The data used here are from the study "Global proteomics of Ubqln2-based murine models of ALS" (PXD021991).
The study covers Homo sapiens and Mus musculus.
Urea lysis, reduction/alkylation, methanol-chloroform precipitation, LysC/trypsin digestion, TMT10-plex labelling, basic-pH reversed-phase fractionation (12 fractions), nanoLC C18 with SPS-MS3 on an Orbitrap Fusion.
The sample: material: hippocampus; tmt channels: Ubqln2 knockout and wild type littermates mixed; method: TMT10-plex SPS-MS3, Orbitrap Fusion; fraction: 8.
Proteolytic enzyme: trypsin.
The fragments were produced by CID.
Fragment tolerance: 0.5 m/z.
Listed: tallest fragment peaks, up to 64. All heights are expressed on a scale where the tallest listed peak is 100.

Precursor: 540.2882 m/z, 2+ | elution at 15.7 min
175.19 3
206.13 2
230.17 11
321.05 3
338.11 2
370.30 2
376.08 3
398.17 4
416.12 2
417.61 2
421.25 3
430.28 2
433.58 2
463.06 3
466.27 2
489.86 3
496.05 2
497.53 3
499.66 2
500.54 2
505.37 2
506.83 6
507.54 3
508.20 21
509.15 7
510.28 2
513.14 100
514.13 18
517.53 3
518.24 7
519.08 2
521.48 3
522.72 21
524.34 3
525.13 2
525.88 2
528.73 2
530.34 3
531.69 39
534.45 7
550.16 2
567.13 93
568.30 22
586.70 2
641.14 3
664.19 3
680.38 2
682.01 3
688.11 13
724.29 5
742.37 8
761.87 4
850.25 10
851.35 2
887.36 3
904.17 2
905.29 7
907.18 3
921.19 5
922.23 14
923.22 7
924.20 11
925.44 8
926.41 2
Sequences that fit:
#1 (tmt)-PADAGTYR [99%]
Modified residues: a TMT 6/10/11-plex tag on the N-terminus; Mass error: +0.8 ppm; Bond coverage: 5 of 7; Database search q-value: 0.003; Protein match: Immunoglobulin superfamily member 8 (Igsf8, Q8R366); Protein's organism: Mus musculus
Matched peaks: 513.14 [b(3)], 567.13 [y(5)], 568.30 [y(5) M+1], 514.13 [b(3) M+1], 742.37 [b(6)], 905.29 [b(7)], 724.29 [b(6)-18], 398.17 [b(2)], 321.05 [y(2)-17], 887.36 [b(7)-18], 664.19 [y(6)-18], 641.14 [b(5)], 550.16 [y(5)-17]